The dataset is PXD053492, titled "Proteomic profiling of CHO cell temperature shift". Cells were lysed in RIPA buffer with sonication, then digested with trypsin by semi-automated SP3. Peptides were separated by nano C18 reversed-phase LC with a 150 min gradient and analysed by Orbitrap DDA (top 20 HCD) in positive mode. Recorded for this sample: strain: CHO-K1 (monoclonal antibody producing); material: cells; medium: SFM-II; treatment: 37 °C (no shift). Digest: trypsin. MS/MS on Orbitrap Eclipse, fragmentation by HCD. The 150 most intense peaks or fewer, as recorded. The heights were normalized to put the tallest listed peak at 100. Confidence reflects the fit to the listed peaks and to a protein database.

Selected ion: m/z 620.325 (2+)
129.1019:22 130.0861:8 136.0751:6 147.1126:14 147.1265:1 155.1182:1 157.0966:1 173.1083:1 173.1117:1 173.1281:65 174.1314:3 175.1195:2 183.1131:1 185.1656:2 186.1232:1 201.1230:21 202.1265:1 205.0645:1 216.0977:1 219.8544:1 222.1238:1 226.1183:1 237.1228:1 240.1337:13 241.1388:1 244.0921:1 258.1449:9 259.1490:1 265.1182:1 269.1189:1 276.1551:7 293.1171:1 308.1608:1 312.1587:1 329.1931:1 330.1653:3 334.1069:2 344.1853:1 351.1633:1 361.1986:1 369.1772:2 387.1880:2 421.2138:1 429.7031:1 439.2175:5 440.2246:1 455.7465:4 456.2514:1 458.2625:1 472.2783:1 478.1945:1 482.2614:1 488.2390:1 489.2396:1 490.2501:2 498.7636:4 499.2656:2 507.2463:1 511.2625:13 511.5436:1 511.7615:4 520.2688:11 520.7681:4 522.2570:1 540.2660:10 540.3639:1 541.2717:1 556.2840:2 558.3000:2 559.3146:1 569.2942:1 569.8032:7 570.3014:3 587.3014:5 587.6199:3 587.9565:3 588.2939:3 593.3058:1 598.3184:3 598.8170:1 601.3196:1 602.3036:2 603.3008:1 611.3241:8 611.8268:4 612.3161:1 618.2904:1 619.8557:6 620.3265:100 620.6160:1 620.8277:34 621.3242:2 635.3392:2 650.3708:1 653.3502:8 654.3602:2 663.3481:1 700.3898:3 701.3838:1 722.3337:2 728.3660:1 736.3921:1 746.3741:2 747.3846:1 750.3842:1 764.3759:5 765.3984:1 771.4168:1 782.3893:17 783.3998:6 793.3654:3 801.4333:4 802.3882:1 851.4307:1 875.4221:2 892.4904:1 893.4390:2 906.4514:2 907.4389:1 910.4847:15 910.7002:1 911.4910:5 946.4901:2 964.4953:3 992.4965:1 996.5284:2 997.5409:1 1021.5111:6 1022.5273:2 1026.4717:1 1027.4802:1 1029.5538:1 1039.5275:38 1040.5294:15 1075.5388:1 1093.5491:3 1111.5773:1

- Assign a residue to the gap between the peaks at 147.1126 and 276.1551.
  Observed difference: 129.0425. Matching residue: glutamate (E). Residue mass: 129.0426.

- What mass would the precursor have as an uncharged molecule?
  Subtract 1.00728 from the m/z and multiply the result by 2: 1238.635 Da.

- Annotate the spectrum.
  147.1126: y_1, 276.1551: y_2, 439.2175: y_3, 540.2660: y_4, 653.3502: y_5, 782.3893: y_6, 910.4847: y_7, 455.7465: y_7 2+, 1039.5275: y_8, 520.2688: y_8 2+, 569.8032: y_9 2+, 201.1230: b_2, 330.1653: b_3, 458.2625: b_4, 587.3014: b_5, 700.3898: b_6, 801.4333: b_7, 964.4953: b_8, 1093.5491: b_9, 129.1019: y_1-H2O, 130.0861: y_1-NH3, 258.1449: y_2-H2O, 522.2570: y_4-H2O, 635.3392: y_5-H2O, 764.3759: y_6-H2O, 1021.5111: y_8-H2O, 511.2625: y_8-H2O 2+, 183.1131: b_2-H2O, 312.1587: b_3-H2O, 569.2942: b_5-H2O, 946.4901: b_8-H2O, 1075.5388: b_9-H2O, 173.1281: a_2, 611.3241: prec-H2O 2+, 620.3265: prec 2+, 237.1228: TY-CO internal, 265.1182: TY internal, 369.1772: EKE-H2O internal, 387.1880: EKE internal, 472.2783: KEIT internal, 507.2463: EITY internal, 136.0751: immonium Y, 174.1314: a_2 iso1, 202.1265: b_2 iso1, 259.1490: y_2-H2O iso1, 440.2246: y_3 iso1, 456.2514: y_7 2+ iso1, 511.7615: y_8-H2O 2+ iso1, 520.7681: y_8 2+ iso1, 541.2717: y_4 iso1, 570.3014: y_9 2+ iso1, 611.8268: prec-H2O 2+ iso1, 620.8277: prec 2+ iso1, 621.3242: prec 2+ iso2, 783.3998: y_6 iso1, 911.4910: y_7 iso1, 1040.5294: y_8 iso1

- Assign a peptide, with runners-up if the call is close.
  TVEKEITYEK (prob. 99%)

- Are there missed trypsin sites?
  The count is 1, after K4.